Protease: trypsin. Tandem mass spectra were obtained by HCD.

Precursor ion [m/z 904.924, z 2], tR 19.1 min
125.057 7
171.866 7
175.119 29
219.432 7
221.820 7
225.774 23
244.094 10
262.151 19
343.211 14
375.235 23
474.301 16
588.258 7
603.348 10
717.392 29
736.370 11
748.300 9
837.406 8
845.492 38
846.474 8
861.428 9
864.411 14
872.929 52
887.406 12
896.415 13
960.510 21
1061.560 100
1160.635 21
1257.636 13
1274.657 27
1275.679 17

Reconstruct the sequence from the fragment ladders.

A neutral mass of 1807.833 Da follows from the precursor at m/z 904.924 with charge 2+.

The y series goes from the C-terminus, and its starting value is water plus a proton (19.018):
y1 175.119: +156.101 = R
y2 262.151: +87.032 = S
y3 375.235: +113.084 = L/I
y4 474.301: +99.066 = V
y5 603.348: +129.047 = E
y6 717.392: +114.044 = N
y7 845.492: +128.100 = K
y8 960.510: +115.018 = D
y9 1061.560: +101.050 = T
y10 1160.635: +99.075 = V
What is left from the last y ion to MH+: 648.21 = unidentified residues

So far the sequence reads <gap 648.21>VTDKNEVLSR, with masses in place of the unread parts. I and L are not distinguished.

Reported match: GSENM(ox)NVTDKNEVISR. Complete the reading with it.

The gap of 648.21 is GSENM(ox)N, calculated 648.217.
Whole peptide: calculated 1807.837 Da, measured 1807.833.

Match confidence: confident
Fragment matches:
175.119: y_1
262.151: y_2
375.235: y_3
474.301: y_4
603.348: y_5
717.392: y_6
845.492: y_7
960.510: y_8
1061.560: y_9
1160.635: y_10
1274.657: y_11
748.300: b_7
1257.636: y_11-NH3
872.929: prec-CH4SO²⁺
896.415: prec-NH3²⁺
244.094: internal-EN